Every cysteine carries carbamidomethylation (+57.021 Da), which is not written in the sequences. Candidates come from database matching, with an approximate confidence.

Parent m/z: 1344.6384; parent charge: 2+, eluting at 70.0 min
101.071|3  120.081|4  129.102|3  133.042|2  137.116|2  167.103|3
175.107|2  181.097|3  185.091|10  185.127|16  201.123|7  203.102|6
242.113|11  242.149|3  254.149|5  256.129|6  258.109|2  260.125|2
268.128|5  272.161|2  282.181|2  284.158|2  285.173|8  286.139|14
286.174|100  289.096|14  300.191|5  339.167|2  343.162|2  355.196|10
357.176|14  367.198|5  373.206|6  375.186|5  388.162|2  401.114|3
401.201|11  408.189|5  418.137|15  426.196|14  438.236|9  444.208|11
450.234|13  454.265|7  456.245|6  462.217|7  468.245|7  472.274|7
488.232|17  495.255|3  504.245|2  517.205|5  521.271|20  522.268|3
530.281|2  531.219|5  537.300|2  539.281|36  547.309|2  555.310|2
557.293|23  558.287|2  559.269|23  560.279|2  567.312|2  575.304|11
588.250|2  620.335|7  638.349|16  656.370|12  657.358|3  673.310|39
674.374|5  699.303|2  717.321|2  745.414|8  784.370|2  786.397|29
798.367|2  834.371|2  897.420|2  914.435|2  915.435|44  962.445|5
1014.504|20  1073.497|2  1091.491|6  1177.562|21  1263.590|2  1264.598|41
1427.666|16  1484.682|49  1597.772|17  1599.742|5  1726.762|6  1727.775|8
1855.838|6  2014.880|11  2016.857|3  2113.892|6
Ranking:
1) TTTASLVCQELGYSYVELNASDTR(+10) (prob. 99%)
Modifications: a heavy SILAC label on R24 | Monoisotopic mass: 2687.2624 Da | Mass error: -0.1 ppm | Matched intensity: 69% | Backbone bonds with an ion: 20 of 23 | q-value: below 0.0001 | Protein: Replication factor C subunit 1 (RFC1, P35251) | Position in protein: 658-681 | Taxon: Homo sapiens
Fragment ions: 101.071 Imm-Q, 133.042 Imm-C(cam), 175.107 a2+, 185.091 b2-H2O+, 185.127 y1+, 201.123 internal-SL, 203.102 b2+, 242.113 internal-TAS-H2O, 254.149 internal-ASL-H2O, 258.109 internal-QE, 260.125 internal-TAS, 272.161 internal-ASL, 282.181 internal-SLV-H2O, 286.139 b3-H2O+, 286.174 y2+, 289.096 internal-CQ, 300.191 internal-SLV, 357.176 b4-H2O+, 373.206 internal-TASL, 375.186 b4+, 388.162 internal-VCQ, 401.201 y3+, 418.137 internal-CQE, 444.208 b5-H2O+, 456.245 internal-VELN, 462.217 b5+, 488.232 y4+, 517.205 internal-VCQE, 531.219 internal-CQEL, 547.309 a6+, 557.293 b6-H2O+, 559.269 y5+, 575.304 b6+, 673.310 y6+, 674.374 b7+, 786.397 y7+, 897.420 y8-H2O+, 915.435 y8+, 962.445 b9+, 1014.504 y9+, 1073.497 b10-H2O+, 1091.491 b10+, 1177.562 y10+, 1264.598 y11+, 1427.666 y12+, 1484.682 y13+, 1597.772 y14+, 2014.880 y17+

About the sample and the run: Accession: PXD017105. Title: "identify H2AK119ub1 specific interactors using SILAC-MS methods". The sample comes from Homo sapiens. Proteins were digested with trypsin. The instrument was Q Exactive, and the fragmentation method was HCD.